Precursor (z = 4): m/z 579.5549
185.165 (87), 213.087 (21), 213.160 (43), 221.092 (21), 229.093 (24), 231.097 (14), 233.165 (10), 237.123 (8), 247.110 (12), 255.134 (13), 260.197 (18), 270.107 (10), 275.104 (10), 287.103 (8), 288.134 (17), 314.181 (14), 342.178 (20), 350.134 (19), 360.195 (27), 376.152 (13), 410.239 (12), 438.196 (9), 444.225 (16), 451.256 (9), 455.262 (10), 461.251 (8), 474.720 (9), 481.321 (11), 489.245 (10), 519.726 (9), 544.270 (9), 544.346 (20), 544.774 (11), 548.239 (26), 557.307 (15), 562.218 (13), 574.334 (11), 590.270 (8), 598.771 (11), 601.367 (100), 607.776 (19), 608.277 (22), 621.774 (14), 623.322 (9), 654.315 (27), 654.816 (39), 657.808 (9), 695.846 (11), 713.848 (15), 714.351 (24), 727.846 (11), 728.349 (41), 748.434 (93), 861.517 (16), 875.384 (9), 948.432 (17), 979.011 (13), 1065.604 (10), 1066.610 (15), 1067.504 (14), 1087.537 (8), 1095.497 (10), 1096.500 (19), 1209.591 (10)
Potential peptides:
#1 LVM[Oxidation]PEHLNHYGFLFGGNLLK - 99%
Chemical formula: C109H163N27O27S
Theoretical neutral mass: 2314.1932 Da
Share of listed intensity explained: 53%
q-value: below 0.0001
Protein match: Cytosolic long-chain acyl-CoA thioester hydrolase family protein (CT0744, Q8KEE5)
Protein's organism: Chlorobaculum tepidum
Neutral mass: 2314.190 Da
Fragment assignments: y2 at 260.20, y5 at 544.35, y6 at 601.37, y7 at 748.43, y8 at 861.52, y10 at 1065.60, b2 at 213.16, b3 at 360.20, b9 at 1087.54, b9²⁺ at 544.27, b11²⁺ at 654.32, b12²⁺ at 727.85, a2 at 185.17, internal-YG at 221.09, internal-GGN at 229.09, internal-VM[Oxidation] at 247.11, internal-GGNL at 342.18, internal-PEHLNH at 728.35, b9²⁺ M+1 at 544.77, b11²⁺ M+1 at 654.82

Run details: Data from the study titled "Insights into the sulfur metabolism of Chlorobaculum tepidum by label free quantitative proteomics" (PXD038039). Organism(s): Chlorobaculum tepidum TLS. Conditions of this sample: material: whole cell lysate; time: 40 hours post incubation. The digest was prepared with trypsin. Dissociation method: HCD.